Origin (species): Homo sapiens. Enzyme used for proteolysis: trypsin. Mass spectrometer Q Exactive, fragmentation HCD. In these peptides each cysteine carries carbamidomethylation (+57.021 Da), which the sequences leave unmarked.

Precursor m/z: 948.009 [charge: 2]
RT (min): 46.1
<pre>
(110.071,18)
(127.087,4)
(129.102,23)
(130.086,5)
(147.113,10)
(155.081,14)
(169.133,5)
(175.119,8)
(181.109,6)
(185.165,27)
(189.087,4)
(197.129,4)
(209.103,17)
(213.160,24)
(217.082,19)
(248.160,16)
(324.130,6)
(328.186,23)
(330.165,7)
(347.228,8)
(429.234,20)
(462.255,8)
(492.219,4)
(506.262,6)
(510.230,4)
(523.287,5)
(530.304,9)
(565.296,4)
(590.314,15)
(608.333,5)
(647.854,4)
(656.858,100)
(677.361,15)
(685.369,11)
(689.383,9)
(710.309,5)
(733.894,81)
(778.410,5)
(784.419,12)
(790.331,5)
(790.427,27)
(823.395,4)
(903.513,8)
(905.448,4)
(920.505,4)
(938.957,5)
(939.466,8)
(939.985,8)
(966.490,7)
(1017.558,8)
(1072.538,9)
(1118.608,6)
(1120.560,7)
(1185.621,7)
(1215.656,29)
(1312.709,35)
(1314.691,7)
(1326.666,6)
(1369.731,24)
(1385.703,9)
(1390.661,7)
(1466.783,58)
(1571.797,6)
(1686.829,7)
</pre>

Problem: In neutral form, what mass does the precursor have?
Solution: That works out to 1894.003 Da: (m/z − 1.00728) × 2.

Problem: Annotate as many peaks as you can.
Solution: y1 +K at 147.113 | y2 +T at 248.160 | y3 +V at 347.228 | y4 +D at 462.255 | y5 +Q at 590.314 | y6 +V at 689.383 | y7 +T at 790.427 | y8 +I at 903.513 | y9 +N at 1017.558 | y10 +T at 1118.608 | y11 +P at 1215.656 | y11++ at 608.333 | y12 +P at 1312.709 | y12++ at 656.858 | y13 +G at 1369.731 | y13++ at 685.369 | y14 +P at 1466.783 | y14++ at 733.894 | y15++ +T at 784.419 | b2 +VL at 213.160 | b3 +D at 328.186 | b4 +T at 429.234 | y1-H2O at 129.102 | y1-NH3 at 130.086 | y12-H2O++ at 647.854 | b6-H2O at 565.296 | a2 at 185.165 | internal PG-CO at 127.087 | internal PG at 155.081 | internal DT-CO at 189.087 | internal DT at 217.082 | internal LDT at 330.165 | internal PPTNI at 523.287

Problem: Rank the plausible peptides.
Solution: VLDTPGPPTNITVQDVTK
Confidence in the match: 99%
Other possibilities: none close

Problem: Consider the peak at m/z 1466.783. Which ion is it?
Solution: m/z 1466.783 is assigned as y14, that is, the last 14 residues (PGPPTNITVQDVTK), charge 1+.